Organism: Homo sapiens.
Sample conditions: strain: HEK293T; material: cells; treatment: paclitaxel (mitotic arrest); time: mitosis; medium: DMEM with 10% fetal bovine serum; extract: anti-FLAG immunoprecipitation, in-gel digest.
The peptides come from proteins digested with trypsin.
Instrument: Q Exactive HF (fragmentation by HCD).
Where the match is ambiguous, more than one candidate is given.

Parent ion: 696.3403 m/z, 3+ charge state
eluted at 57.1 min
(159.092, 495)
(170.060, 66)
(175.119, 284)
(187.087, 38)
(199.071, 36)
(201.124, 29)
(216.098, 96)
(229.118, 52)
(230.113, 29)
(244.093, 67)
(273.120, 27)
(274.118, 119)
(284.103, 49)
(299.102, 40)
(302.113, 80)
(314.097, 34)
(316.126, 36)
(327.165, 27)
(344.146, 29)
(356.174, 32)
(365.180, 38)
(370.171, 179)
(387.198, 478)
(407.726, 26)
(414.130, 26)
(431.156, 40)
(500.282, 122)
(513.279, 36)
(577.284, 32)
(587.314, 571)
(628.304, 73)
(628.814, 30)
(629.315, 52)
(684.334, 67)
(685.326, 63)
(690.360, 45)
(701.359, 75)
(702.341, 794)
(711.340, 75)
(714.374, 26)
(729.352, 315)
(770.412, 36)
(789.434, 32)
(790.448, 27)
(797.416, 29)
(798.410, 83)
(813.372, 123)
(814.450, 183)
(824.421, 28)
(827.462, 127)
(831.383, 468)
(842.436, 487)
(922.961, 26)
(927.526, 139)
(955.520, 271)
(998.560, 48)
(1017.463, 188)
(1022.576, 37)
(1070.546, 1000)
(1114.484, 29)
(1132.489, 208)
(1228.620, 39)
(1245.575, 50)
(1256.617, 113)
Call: [+57.0215]-GELRDTILDWEDSLPDR - weak; or GE[+57.0215]LRDTILDWEDSLPDR - very weak
Peak labels, assuming the first: {"175.12": "y1", "387.20": "y3", "500.28": "y4", "587.31": "y5", "702.34": "y6", "831.38": "y7", "1017.46": "y8", "1132.49": "y9", "1245.58": "y10", "244.09": "b2", "513.28": "b4", "628.30": "b5", "729.35": "b6", "365.18": "b6^2+", "842.44": "b7", "955.52": "b8", "1070.55": "b9", "1256.62": "b10", "628.81": "b10^2+", "273.12": "y2-NH3", "370.17": "y3-NH3", "684.33": "y6-H2O", "813.37": "y7-H2O", "1114.48": "y9-H2O", "711.34": "b6-H2O", "356.17": "b6-H2O^2+", "824.42": "b7-H2O", "216.10": "a2", "701.36": "a6", "927.53": "a8", "201.12": "internal SL", "229.12": "internal LD", "274.12": "internal DW-CO", "302.11": "internal DW", "431.16": "internal DWE", "159.09": "immonium W"}